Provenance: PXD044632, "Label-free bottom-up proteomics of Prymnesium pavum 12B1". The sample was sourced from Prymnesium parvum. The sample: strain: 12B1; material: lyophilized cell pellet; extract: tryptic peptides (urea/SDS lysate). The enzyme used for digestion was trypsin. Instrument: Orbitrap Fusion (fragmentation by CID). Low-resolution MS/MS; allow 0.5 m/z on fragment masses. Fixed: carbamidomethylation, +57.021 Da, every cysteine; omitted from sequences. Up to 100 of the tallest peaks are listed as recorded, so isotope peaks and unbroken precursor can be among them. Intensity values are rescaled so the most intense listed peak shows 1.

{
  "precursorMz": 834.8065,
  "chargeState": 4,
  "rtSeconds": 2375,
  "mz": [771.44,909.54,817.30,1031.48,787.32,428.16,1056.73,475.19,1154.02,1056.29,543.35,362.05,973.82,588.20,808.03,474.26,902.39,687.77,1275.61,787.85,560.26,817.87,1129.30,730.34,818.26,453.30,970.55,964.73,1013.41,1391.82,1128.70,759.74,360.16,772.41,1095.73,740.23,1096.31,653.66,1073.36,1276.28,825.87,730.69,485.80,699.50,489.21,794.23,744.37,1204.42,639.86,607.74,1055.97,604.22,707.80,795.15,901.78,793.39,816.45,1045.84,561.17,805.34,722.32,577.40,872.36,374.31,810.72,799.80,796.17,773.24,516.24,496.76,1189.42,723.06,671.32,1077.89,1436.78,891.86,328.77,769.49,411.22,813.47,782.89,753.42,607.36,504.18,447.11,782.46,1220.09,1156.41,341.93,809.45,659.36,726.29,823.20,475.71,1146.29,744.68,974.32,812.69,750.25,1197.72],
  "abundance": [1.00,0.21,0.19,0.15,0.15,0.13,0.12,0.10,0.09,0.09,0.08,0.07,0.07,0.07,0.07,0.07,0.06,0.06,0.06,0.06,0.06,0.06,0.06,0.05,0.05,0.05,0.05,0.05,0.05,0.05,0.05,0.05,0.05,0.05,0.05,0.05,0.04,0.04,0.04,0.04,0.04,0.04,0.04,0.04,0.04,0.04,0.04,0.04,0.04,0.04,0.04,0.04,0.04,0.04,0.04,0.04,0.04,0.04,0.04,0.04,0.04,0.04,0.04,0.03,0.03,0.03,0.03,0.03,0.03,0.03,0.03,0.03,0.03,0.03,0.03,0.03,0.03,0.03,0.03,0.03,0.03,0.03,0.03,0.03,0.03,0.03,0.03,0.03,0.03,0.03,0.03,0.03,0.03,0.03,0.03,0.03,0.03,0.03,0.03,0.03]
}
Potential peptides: {"VASAVDDEDEDEDEDEDEDEDEEDERHR": "99%"}
Modified residues: none
Chemical formula: C127H186N36O70
Monoisotopic mass: 3335.2101 Da
Bonds covered: 6 of 27
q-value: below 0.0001
From protein: PSI domain-containing protein (AB1Y20_022861, A0AB34JCD5)
Species: Prymnesium parvum
Neutral mass: 3335.197 Da
Order not fixed by the main ion series: V1-A2, S3-V5, D7-D9, D11-E14, D15-R28
Fragment ions: b5 = 428.16, b6 = 543.35, b8 or y12++ = 787.32, b9 = 902.39, y14++ = 909.54, b10-H2O = 1013.41, b10 = 1031.48, y26+++ = 1056.29